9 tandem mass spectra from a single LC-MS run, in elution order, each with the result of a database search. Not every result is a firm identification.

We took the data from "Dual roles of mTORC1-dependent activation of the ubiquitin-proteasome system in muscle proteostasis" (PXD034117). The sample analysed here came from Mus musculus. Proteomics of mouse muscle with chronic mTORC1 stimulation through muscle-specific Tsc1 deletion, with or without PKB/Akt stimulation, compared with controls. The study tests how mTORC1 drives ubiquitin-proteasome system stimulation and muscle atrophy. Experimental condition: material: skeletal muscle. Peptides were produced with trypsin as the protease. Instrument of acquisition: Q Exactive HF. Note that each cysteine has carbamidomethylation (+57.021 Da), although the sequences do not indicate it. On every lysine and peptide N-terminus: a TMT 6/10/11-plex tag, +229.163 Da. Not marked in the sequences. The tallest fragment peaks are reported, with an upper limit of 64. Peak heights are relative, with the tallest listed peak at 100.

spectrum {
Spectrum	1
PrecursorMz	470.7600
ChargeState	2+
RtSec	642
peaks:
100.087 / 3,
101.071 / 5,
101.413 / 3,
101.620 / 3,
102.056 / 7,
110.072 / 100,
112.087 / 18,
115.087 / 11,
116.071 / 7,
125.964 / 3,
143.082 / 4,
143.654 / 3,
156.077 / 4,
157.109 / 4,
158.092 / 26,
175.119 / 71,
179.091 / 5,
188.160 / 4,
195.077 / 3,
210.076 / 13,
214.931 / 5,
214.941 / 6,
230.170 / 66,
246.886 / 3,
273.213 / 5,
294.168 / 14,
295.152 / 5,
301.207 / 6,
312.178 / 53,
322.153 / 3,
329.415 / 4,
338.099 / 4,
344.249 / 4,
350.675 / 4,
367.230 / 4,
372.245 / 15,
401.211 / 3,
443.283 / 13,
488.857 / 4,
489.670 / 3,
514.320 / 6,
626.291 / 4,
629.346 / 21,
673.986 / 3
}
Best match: AAAADHR 75%; anything else 25%
Fragment assignments:
mz,ion
175.12,y1 +R
312.18,y2 +H
301.21,b1 +A
372.25,b2 +A
443.28,b3 +A
514.32,b4 +A
629.35,b5 +D
157.11,y1-H2O
158.09,y1-NH3
294.17,y2-H2O
295.15,y2-NH3
273.21,a1
344.25,a2
115.09,AA-CO internal
143.08,AA internal
110.07,Imm-H
112.09,Imm-R-NH3
230.17,whole tag

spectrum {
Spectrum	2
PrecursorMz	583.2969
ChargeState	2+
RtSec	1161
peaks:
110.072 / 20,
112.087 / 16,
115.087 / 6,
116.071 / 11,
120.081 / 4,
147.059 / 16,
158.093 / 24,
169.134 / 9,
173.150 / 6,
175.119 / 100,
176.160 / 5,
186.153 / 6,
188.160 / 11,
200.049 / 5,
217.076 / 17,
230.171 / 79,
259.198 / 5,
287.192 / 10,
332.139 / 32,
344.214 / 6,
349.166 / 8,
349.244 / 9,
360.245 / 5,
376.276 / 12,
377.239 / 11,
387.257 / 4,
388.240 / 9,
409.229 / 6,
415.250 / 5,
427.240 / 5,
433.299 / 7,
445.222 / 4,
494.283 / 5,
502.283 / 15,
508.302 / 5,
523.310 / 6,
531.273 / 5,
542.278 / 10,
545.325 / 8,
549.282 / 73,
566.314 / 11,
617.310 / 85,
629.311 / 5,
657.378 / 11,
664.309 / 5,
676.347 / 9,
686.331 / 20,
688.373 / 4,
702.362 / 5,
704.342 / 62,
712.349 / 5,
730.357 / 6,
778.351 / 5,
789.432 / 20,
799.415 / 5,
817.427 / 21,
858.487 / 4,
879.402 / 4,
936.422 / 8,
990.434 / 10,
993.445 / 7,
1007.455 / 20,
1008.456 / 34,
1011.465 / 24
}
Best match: no peptide assigned

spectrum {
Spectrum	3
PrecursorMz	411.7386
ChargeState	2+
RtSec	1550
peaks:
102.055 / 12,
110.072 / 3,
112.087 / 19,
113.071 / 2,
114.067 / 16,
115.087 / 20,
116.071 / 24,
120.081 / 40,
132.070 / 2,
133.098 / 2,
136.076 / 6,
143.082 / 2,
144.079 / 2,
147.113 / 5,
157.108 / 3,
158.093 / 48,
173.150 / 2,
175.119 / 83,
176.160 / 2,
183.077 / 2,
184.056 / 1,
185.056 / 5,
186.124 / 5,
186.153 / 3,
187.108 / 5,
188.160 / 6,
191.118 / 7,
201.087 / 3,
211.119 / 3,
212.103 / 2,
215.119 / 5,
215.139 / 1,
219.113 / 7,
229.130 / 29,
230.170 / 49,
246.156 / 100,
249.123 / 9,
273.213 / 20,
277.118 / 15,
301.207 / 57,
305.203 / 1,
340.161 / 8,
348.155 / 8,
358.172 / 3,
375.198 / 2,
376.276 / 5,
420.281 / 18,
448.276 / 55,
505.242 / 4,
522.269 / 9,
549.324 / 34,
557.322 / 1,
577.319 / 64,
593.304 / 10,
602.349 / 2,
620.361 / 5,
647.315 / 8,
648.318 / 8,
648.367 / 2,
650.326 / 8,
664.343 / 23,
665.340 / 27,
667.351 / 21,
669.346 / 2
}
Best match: unidentified

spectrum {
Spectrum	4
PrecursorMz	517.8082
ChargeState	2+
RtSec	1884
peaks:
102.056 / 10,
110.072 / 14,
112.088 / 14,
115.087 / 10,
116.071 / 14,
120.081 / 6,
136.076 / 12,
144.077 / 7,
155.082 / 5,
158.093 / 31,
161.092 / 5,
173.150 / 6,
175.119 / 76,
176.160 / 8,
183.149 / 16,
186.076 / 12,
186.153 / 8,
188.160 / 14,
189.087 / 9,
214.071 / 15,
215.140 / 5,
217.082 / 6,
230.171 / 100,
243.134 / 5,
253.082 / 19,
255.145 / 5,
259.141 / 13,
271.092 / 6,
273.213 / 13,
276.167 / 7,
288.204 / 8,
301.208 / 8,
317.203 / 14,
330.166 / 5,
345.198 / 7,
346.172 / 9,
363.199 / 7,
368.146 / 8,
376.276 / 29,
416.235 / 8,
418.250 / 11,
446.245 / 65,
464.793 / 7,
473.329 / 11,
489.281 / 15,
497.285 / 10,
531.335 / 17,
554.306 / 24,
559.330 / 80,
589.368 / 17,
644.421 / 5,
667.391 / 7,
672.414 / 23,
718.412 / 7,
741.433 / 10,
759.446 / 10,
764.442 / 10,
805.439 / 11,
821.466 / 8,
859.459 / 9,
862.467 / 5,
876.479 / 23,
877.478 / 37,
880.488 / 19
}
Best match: SELISTR 80%; anything else 20%
Fragment assignments:
mz,ion
175.12,y1 +R
276.17,y2 +T
363.20,y3 +S
589.37,y5 +LI
718.41,y6 +E
317.20,b1 +S
446.25,b2 +E
559.33,b3 +L
672.41,b4 +I
759.45,b5 +S
158.09,y1-NH3
259.14,y2-NH3
346.17,y3-NH3
741.43,b5-H2O
418.25,a2
531.34,a3
644.42,a4
102.06,Imm-E
112.09,Imm-R-NH3
230.17,whole tag

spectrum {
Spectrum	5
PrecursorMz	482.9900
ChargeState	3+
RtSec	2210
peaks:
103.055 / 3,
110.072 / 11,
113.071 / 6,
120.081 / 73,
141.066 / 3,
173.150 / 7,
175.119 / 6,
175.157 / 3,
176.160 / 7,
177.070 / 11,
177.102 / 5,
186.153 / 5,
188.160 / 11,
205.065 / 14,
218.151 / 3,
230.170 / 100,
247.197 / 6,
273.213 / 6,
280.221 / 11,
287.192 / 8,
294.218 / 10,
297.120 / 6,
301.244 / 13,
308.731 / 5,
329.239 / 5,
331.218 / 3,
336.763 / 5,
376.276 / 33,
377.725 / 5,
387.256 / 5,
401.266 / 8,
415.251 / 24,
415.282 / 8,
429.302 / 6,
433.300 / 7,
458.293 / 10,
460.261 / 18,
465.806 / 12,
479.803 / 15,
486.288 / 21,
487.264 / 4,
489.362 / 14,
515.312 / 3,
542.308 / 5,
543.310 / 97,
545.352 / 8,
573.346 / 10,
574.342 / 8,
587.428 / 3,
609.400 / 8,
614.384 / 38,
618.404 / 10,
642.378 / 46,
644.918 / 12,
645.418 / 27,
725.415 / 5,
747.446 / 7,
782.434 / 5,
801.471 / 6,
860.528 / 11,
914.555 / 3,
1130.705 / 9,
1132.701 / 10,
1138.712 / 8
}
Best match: no confident match

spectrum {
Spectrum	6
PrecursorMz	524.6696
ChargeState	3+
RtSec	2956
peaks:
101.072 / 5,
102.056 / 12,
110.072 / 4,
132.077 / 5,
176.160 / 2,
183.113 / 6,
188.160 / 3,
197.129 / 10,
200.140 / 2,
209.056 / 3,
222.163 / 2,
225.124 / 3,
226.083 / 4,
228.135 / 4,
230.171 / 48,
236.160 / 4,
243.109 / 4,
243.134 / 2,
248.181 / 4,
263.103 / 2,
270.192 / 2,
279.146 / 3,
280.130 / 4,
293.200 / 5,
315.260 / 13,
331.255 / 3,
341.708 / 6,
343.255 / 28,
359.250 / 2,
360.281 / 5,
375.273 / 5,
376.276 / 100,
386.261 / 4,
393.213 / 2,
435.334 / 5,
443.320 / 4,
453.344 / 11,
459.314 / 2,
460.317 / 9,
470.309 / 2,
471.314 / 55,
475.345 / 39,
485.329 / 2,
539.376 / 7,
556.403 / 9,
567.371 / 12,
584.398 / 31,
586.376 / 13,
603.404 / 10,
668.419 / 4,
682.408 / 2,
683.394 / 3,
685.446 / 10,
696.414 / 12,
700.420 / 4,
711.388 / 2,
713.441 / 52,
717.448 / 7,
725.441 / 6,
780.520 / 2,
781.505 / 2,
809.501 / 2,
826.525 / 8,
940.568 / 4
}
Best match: no confident match

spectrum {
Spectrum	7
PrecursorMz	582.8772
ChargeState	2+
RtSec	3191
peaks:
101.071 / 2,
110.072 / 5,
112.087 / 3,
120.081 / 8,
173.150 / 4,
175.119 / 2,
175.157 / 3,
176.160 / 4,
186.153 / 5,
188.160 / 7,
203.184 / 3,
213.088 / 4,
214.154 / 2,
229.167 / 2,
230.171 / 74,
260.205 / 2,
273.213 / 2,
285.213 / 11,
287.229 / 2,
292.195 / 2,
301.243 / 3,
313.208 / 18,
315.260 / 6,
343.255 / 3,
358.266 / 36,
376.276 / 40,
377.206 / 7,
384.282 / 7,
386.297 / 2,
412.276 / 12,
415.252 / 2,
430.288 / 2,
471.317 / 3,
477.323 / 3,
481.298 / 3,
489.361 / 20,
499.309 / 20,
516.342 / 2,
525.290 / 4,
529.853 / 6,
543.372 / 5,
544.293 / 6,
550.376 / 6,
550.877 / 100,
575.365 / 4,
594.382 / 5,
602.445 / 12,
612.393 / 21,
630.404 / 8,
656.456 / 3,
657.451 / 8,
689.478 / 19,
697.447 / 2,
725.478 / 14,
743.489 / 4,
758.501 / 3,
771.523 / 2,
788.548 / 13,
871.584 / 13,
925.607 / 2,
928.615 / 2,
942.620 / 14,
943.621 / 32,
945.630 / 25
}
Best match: no confident match

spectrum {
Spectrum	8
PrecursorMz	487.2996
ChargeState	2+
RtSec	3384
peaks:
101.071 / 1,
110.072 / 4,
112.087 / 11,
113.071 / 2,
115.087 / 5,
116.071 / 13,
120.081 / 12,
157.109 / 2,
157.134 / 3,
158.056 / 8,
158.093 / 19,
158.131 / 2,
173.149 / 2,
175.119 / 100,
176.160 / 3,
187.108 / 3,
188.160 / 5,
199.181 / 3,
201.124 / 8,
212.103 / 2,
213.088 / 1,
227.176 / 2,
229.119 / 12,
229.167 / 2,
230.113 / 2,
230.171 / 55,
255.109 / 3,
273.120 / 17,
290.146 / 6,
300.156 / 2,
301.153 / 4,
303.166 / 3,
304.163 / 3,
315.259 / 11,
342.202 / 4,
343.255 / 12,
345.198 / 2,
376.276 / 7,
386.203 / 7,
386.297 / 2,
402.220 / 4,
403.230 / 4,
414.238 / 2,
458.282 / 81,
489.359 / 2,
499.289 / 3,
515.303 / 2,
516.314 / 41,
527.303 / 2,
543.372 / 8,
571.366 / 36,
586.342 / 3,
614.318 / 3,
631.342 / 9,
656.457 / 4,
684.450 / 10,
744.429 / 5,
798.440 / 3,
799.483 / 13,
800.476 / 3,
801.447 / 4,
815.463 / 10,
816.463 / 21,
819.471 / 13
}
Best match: unidentified

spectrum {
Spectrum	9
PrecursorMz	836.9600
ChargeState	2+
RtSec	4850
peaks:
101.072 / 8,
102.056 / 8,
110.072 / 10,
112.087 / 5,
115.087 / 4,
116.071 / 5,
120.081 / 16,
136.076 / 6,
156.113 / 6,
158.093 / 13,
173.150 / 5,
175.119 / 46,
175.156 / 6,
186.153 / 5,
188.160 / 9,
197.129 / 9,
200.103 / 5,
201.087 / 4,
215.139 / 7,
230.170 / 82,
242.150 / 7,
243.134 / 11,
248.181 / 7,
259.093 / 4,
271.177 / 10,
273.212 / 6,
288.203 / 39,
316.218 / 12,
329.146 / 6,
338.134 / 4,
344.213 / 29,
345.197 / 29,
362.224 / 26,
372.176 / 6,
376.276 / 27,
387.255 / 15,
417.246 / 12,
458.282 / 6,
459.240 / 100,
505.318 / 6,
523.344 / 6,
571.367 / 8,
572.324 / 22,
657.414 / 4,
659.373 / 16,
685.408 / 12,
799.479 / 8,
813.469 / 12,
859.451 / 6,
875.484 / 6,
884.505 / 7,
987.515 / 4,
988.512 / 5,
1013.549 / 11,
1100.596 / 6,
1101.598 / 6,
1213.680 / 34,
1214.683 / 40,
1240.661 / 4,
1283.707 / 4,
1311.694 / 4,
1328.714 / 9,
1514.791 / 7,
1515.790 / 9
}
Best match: not identified